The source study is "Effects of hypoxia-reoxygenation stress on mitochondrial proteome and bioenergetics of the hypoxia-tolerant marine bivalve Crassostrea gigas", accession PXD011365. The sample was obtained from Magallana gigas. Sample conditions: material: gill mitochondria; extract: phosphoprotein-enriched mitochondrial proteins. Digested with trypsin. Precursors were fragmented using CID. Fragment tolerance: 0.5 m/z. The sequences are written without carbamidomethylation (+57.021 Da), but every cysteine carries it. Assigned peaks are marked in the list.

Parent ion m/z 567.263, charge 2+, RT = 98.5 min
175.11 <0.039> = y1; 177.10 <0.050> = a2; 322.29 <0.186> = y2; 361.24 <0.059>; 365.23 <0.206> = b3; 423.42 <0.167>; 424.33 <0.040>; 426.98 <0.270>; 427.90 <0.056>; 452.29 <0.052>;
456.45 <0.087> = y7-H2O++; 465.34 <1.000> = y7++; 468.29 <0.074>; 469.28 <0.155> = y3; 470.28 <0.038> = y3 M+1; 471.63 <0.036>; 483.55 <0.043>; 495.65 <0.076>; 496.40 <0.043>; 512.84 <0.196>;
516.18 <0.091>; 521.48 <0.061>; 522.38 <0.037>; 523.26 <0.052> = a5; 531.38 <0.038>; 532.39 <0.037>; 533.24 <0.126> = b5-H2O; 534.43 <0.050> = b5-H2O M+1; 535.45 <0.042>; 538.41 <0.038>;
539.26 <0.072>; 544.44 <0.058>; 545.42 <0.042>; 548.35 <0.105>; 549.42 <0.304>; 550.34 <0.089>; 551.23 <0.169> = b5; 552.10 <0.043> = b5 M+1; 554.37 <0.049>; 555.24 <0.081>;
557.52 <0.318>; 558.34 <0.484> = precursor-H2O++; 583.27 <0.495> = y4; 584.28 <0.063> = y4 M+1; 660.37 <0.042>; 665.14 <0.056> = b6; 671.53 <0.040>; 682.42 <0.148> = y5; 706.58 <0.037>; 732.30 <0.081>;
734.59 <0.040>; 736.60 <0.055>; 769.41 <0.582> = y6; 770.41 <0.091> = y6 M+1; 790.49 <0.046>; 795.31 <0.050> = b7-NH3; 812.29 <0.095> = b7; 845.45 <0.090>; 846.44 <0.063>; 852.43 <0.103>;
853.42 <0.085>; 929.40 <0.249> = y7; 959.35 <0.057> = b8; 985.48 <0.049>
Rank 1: GFCSVNFFR 99%
Monoisotopic mass: 1132.5124 Da; Backbone bonds with an ion: 7 of 8; Neutral mass: 1132.511 Da; Residues the ladder does not order: G1-F2